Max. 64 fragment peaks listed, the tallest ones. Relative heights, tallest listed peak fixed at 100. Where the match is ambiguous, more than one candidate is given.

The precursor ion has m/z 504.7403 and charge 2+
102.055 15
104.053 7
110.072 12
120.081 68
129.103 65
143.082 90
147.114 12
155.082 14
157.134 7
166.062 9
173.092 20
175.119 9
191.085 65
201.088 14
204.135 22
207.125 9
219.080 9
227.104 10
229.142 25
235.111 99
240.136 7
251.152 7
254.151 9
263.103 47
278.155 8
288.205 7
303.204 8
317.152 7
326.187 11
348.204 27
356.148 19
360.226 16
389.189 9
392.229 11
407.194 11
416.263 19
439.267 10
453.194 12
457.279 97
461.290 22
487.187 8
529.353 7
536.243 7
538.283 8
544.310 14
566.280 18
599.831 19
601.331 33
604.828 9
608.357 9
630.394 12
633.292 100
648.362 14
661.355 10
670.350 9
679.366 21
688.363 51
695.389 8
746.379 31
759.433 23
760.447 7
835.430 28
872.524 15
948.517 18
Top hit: DFLPEEMK
Confidence: confident, 99%
Theoretical neutral mass: 1007.4634 Da; Share of listed intensity explained: 36%; Protein: Histidine--tRNA ligase (hisS, P60921); Protein positions: 10-17; Organism: Methanococcus maripaludis; Residues whose order the peaks leave open: D1-F2
Labelled peaks: 102.055 = Imm-E, 104.053 = Imm-M, 120.081 = Imm-F, 129.103 = y1-H2O, 147.114 = y1, 235.111 = a2, 263.103 = b2, 278.155 = y2, 317.152 = y5++, 356.148 = int. PEE, 389.189 = y3-H2O, 407.194 = y3, 487.187 = int. PEEM, 536.243 = y4, 633.292 = y5, 746.379 = y6
Probably co-isolated: SMPHLLFSGSPGVGK (3+), giving 204.135 = y2, 219.080 = b2, 303.204 = y3, 360.226 = y4, 453.194 = b4, 457.279 = y5, 544.310 = y6, 566.280 = b5, 601.331 = y7, 679.366 = b6, 688.363 = y8, 835.430 = y9, 948.517 = y10

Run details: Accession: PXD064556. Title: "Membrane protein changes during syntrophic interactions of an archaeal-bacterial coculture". Species listed for the study: Nitratidesulfovibrio vulgaris str. Hildenborough and Methanococcus maripaludis S2. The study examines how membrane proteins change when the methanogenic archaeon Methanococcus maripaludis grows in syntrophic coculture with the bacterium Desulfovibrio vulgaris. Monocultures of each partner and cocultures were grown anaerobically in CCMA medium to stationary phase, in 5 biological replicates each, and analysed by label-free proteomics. Sample details: treatment: monoculture; material: whole cells; medium: CCMA medium, anaerobic, 37 °C; time: stationary phase. Proteins were subjected to digestion with trypsin. Acquired on Orbitrap Exploris 480 with HCD.